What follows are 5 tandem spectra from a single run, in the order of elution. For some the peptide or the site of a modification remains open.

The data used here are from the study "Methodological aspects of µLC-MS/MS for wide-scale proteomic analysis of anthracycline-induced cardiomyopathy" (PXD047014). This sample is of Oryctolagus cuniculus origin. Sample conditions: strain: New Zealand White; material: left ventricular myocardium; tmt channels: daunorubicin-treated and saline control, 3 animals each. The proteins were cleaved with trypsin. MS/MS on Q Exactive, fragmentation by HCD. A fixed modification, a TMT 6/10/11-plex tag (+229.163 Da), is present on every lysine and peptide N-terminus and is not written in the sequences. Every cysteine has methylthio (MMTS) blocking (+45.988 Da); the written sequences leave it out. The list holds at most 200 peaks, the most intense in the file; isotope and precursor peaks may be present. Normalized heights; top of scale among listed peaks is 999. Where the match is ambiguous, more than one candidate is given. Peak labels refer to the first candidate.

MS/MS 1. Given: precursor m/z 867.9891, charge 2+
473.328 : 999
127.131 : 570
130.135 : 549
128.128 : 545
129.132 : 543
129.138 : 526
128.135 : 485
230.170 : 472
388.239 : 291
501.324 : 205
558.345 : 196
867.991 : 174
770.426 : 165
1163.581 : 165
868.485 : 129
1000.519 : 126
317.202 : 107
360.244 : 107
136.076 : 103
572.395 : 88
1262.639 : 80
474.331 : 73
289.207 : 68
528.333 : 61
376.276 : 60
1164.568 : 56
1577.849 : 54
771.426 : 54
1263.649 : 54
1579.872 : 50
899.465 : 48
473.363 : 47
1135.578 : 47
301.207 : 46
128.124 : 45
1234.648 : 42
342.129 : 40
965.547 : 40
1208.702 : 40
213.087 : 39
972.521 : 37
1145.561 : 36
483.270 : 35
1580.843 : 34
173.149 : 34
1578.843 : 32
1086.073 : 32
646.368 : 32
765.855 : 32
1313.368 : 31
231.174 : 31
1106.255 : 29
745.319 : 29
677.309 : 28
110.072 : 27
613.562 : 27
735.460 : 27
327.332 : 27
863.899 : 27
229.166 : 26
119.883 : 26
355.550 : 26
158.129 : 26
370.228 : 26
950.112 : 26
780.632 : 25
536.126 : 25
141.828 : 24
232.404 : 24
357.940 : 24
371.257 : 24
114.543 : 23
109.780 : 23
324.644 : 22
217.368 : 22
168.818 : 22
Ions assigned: tag reporter = 127.131 | tag reporter = 128.124 | tag reporter = 128.128 | tag reporter = 128.135 | tag reporter = 129.132 | tag reporter = 129.138 | tag reporter = 130.135 | Y immonium = 136.076 | int(PD) = 213.087 | tag ion = 230.170 | tag ion M+1 = 231.174 | a1+ = 289.207 | b1+ = 317.202 | int(PDE) = 342.129 | a2+ = 360.244 | b2-H2O+ = 370.228 | y1+ = 376.276 | b2+ = 388.239 | y2+ = 473.328 | y2+ M+1 = 474.331 | b3+ = 501.324 | b4+ = 558.345 | y3+ = 572.395 | y4+ = 735.460 | b6+ = 770.426 | b6+ M+1 = 771.426 | p++ = 867.991 | b7+ = 899.465 | y6+ = 965.547 | a8+ = 972.521 | b8+ = 1000.519 | a9+ = 1135.578 | b9-H2O+ = 1145.561 | b9+ = 1163.581 | y9+ = 1234.648 | b10+ = 1262.639 | b10+ M+1 = 1263.649
First choice: SALGPDETYVPK
Confidence: 0.99
Could also be: n/a
Mods: only the fixed ones; Backbone bonds with an ion: 10 of 11; Protein match: Albumin (ALB, P49065)

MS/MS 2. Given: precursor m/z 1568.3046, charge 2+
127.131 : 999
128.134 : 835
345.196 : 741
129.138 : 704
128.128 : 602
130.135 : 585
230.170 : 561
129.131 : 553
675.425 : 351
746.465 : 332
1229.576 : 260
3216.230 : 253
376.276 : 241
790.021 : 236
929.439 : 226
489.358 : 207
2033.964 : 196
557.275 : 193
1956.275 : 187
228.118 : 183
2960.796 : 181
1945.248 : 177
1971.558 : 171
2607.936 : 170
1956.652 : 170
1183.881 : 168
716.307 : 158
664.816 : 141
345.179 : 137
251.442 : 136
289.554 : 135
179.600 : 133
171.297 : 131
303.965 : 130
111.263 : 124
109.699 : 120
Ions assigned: tag reporter = 127.131 | tag reporter = 128.128 | tag reporter = 128.134 | tag reporter = 129.131 | tag reporter = 129.138 | tag reporter = 130.135 | tag ion = 230.170 | b1+ = 345.196 | y1+ = 376.276 | y2+ = 489.358 | b3+ = 557.275 | y4+ = 675.425 | y5+ = 746.465 | b7+ = 929.439 | b10+ = 1229.576
First choice: DPDSGIDTAQVEQDAQTLFQAGELK via the M+1 peak
Confidence: 0.90
Could also be: n/a
Mods: only the fixed ones; Backbone bonds with an ion: 8 of 24; Protein match: Annexin (ANXA5, G1TED6)

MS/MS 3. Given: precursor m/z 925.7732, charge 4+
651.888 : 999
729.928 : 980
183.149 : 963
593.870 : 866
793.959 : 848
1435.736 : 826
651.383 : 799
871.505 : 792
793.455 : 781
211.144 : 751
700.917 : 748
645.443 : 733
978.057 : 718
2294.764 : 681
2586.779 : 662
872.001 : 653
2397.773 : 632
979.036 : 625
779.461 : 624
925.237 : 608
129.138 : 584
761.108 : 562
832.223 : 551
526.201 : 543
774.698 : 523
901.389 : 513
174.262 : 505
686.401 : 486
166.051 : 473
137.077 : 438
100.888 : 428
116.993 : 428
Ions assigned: tag reporter = 129.138 | b6++ = 593.870 | b7++ = 651.383 | b7++ M+1 = 651.888 | b8++ = 700.917 | b10++ = 793.455 | b10++ M+1 = 793.959 | b12++ = 871.505 | b12++ M+1 = 872.001 | b14++ = 978.057 | y13+ = 1435.736
First choice: KYSHLVDVGQVGVNVPIPVPLPMFSFTGSR via the M+1 peak
Confidence: 0.60
Could also be: n/a

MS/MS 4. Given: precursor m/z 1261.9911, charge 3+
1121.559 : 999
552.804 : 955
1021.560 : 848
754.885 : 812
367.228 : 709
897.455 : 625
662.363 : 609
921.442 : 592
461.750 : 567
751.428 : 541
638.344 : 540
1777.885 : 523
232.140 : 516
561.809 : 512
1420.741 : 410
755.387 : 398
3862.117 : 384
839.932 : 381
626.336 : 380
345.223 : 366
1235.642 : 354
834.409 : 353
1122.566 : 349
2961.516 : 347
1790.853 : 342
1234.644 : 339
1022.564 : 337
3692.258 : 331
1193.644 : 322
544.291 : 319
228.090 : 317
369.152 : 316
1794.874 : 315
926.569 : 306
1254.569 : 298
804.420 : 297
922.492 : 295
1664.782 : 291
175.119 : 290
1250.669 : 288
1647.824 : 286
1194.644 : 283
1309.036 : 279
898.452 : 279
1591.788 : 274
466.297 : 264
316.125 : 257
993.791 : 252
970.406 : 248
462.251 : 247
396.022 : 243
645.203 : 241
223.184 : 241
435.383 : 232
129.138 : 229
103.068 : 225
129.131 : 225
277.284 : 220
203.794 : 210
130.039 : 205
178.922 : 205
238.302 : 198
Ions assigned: tag reporter = 129.131 | tag reporter = 129.138 | y1+ = 175.119 | y2+ = 232.140 | int(GSNG) = 316.125 | y3+ = 345.223 | b1+ = 367.228 | b7++ = 461.750 | b7++ M+1 = 462.251 | b2+ = 466.297 | b9-H2O++ = 552.804 | b9++ = 561.809 | b4+ = 638.344 | y6+ = 662.363 | b5+ = 751.428 | b14++ = 754.885 | b14++ M+1 = 755.387 | b15++ = 804.420 | y8+ = 834.409 | b16++ = 839.932 | b17++ = 897.455 | y9+ = 921.442 | b7+ = 922.492 | b8+ = 1021.560 | b8+ M+1 = 1022.564 | y11+ = 1121.559 | y11+ M+1 = 1122.566 | b10+ = 1193.644 | b10+ M+1 = 1194.644 | y12+ = 1234.644 | y12+ M+1 = 1235.642 | b11+ = 1250.669 | y14+ = 1420.741 | y17+ = 1777.885
First choice: HVGDLGNVTAGSNGVADVLIEDSVISLSGDMSVIGR via the M+1 peak
Confidence: 0.99
Could also be: n/a
Mods: only the fixed ones; Backbone bonds with an ion: 23 of 35; Protein match: Superoxide dismutase [Cu-Zn] (SOD1, P09212)

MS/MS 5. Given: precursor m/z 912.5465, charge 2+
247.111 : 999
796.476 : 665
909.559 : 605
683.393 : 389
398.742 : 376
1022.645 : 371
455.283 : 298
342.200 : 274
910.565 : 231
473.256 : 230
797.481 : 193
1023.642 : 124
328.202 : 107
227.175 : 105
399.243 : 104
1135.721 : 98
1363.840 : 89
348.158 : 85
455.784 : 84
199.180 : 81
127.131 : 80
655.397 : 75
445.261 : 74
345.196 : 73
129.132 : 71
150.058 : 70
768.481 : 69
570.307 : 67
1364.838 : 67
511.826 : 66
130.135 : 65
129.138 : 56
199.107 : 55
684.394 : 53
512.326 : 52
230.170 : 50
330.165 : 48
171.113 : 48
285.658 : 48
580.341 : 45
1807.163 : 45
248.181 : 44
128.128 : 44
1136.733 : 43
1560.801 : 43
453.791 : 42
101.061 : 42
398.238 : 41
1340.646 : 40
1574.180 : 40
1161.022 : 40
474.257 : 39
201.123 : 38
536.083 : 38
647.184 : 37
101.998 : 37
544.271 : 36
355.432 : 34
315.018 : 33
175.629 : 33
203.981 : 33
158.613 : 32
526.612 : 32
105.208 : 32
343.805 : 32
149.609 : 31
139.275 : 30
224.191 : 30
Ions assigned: tag reporter = 127.131 | tag reporter = 128.128 | tag reporter = 129.132 | tag reporter = 129.138 | tag reporter = 130.135 | y1+ = 150.058 | int(TP-CO) = 171.113 | int(TP) = 199.107 | int(II-CO) = 199.180 | int(II) = 227.175 | tag ion = 230.170 | y2+ = 247.111 | int(DIT) = 330.165 | int(LLD) = 342.200 | b1+ = 345.196 | y3+ = 348.158 | a2+ = 445.261 | int(LLLD) = 455.283 | b2+ = 473.256 | b2+ M+1 = 474.257 | b3+ = 570.307 | a4+ = 655.397 | b4+ = 683.393 | b4+ M+1 = 684.394 | a5+ = 768.481 | b5+ = 796.476 | b5+ M+1 = 797.481 | b6+ = 909.559 | b6+ M+1 = 910.565 | b7+ = 1022.645 | b7+ M+1 = 1023.642 | b8+ = 1135.721 | b8+ M+1 = 1136.733 | b10+ = 1363.840 | b10+ M+1 = 1364.838
First choice: DQPIILLLLDITPM
Confidence: 0.99
Could also be: n/a
Mods: only the fixed ones; Backbone bonds with an ion: 12 of 13; Protein match: Malate dehydrogenase (MDH1, G1SQG5)